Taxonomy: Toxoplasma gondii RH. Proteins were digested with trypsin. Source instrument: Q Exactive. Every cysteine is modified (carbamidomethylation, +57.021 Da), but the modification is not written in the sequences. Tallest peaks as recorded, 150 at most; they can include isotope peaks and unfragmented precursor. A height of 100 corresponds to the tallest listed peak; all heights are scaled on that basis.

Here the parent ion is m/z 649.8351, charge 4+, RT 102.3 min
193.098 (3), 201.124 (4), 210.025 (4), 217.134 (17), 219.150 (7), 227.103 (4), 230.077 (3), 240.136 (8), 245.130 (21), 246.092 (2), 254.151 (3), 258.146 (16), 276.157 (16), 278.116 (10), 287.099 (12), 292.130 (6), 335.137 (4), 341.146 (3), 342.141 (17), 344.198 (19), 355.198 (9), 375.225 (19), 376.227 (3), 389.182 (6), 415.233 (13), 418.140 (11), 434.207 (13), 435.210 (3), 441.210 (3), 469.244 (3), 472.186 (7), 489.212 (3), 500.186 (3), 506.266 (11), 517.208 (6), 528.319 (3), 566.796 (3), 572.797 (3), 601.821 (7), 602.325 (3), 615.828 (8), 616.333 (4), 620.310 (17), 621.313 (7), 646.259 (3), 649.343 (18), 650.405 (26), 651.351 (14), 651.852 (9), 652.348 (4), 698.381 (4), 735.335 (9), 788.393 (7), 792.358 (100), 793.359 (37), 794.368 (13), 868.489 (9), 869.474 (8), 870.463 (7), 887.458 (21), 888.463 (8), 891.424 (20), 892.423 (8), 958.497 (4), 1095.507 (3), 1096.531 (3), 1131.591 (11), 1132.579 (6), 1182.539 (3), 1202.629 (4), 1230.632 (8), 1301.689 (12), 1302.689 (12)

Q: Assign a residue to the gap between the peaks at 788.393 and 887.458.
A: A residue mass of 99.068, that of valine (V), matches the observed gap of 99.065.

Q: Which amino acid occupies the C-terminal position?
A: K, lysine.

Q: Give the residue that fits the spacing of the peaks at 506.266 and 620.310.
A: The peaks are 114.044 apart, matching asparagine (N) with residue mass 114.043.

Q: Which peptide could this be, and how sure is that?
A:
* VGYNPEKVPFVAISGFVGDNMVEK	99%

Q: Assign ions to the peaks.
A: 276.157 -> y2 | 375.225 -> y3 | 506.266 -> y4 | 620.310 -> y5 | 735.335 -> y6 | 792.358 -> y7 | 891.424 -> y8 | 1095.507 -> y10 | 1182.539 -> y11 | 434.207 -> b4 | 788.393 -> b7 | 887.458 -> b8 | 1131.591 -> b10 | 1230.632 -> b11 | 615.828 -> b11++ | 1301.689 -> b12 | 258.146 -> y2-H2O | 201.124 -> int(IS) | 217.134 -> int(PF-CO) | 227.103 -> int(PE) | 230.077 -> int(DN) | 245.130 -> int(PF) | 246.092 -> int(NM) | 278.116 -> int(YN) | 287.099 -> int(GDN) | 292.130 -> int(SGF) | 335.137 -> int(GYN) | 341.146 -> int(NPE) | 344.198 -> int(VPF) | 355.198 -> int(PEK) | 415.233 -> int(PFVA) | 418.140 -> int(GDNM) | 469.244 -> int(NPEK) | 528.319 -> int(PFVAI) | 376.227 -> y3 isotope | 435.210 -> b4 isotope | 616.333 -> b11++ isotope | 621.313 -> y5 isotope | 793.359 -> y7 isotope | 794.368 -> y7 2nd isotope | 888.463 -> b8 isotope | 892.423 -> y8 isotope | 1302.689 -> b12 isotope

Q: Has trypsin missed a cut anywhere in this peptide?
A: Count: 1. Location: after K7.